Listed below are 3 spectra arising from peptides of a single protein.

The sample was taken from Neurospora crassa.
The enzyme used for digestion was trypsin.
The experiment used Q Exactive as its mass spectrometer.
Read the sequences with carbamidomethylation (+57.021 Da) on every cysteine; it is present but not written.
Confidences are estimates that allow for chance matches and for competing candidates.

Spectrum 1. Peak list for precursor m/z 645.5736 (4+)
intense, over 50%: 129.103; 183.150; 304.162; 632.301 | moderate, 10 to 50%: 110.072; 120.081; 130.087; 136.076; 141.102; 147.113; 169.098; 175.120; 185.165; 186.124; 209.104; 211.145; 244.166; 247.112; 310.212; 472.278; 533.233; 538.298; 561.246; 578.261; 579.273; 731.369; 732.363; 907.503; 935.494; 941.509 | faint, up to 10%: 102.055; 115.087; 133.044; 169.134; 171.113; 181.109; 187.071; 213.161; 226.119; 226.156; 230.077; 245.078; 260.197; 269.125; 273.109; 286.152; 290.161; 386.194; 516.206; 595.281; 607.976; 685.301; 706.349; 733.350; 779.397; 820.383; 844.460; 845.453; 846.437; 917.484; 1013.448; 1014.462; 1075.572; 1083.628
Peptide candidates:
* ERYEKGENDEFLKPIVVGGDER (confidence 99%)
Fragment assignments: 175.120 -> y1, 304.162 -> y2, 533.233 -> y5, 632.301 -> y6, 731.369 -> y7, 844.460 -> y8, 941.509 -> y9, 286.152 -> b2, 578.261 -> b4, 706.349 -> b5, 561.246 -> b9^2+, 579.273 -> b14^3+, 516.206 -> y5-17, 269.125 -> b2-17, 102.055 -> a1, 230.077 -> int GGD, 310.212 -> int PIV, 120.081 -> imm. F, 136.076 -> imm. Y

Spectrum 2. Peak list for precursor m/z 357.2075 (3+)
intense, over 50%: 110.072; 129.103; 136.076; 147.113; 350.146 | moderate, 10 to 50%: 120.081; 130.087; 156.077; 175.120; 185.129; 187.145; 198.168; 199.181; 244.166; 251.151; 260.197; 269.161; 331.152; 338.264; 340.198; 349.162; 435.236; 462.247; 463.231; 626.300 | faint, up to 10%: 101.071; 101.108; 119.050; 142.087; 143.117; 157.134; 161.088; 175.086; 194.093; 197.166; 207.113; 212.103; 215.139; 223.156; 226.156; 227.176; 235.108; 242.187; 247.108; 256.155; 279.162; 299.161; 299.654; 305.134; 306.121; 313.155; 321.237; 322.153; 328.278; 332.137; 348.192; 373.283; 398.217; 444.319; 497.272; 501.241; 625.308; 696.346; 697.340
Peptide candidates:
* (-17.03)-QTHLYALLK (confidence 99%)
Fragment assignments: 147.113 -> y1, 260.197 -> y2, 373.283 -> y3, 187.145 -> y3^2+, 444.319 -> y4, 350.146 -> b3, 463.231 -> b4, 626.300 -> b5, 697.340 -> b6, 462.247 -> b8^2+, 129.103 -> y1-18, 130.087 -> y1-17, 242.187 -> y2-18, 332.137 -> b3-18, 305.134 -> b5-17^2+, 322.153 -> a3, 435.236 -> a4, 157.134 -> int AL-28, 185.129 -> int AL, 199.181 -> int LL-28, 207.113 -> int YA-28, 223.156 -> int HL-28, 227.176 -> int LL, 235.108 -> int YA, 251.151 -> int HL, 348.192 -> int LYA, 101.071 -> imm. Q, 101.108 -> imm. K, 110.072 -> imm. H, 136.076 -> imm. Y

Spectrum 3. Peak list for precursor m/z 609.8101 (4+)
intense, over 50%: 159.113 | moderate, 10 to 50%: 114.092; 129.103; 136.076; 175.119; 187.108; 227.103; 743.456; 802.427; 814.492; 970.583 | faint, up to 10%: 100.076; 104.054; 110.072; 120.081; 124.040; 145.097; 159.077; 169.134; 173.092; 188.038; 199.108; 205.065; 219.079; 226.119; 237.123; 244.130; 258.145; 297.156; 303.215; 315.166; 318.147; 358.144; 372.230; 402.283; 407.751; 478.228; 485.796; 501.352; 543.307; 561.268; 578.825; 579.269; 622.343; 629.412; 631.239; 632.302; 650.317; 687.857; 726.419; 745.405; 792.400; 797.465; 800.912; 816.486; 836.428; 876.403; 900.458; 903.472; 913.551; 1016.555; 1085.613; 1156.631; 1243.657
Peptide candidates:
* SVATYDKAPEMSADGVANQVVKR (confidence 99%)
Fragment assignments: 175.119 -> y1, 303.215 -> y2, 402.283 -> y3, 501.352 -> y4, 629.412 -> y5, 743.456 -> y6, 372.230 -> y6^2+, 814.492 -> y7, 407.751 -> y7^2+, 913.551 -> y8, 970.583 -> y9, 485.796 -> y9^2+, 1085.613 -> y10, 543.307 -> y10^2+, 1156.631 -> y11, 578.825 -> y11^2+, 622.343 -> y12^2+, 687.857 -> y13^2+, 800.912 -> y15^2+, 187.108 -> b2, 258.145 -> b3, 836.428 -> b8, 726.419 -> y6-17, 797.465 -> y7-17, 792.400 -> y15-17^2+, 159.113 -> a2, 145.097 -> int AT-28, 159.077 -> int SA, 173.092 -> int AT, 199.108 -> int PE-28, 219.079 -> int MS, 227.103 -> int PE, 244.130 -> int DK, 315.166 -> int DKA, 358.144 -> int PEM, 478.228 -> int YDKA, 631.239 -> int PEMSAD, 104.054 -> imm. M, 136.076 -> imm. Y

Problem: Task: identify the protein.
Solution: 2,3-bisphosphoglycerate-independent phosphoglycerate mutase (emp-6, Q7S5B2).

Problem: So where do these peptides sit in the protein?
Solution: QTHLYALLK (131-139), ERYEKGENDEFLKPIVVGGDER (227-248), SVATYDKAPEMSADGVANQVVKR (368-390).

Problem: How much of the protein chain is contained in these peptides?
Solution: Sequence coverage: 54/519 residues, 10%.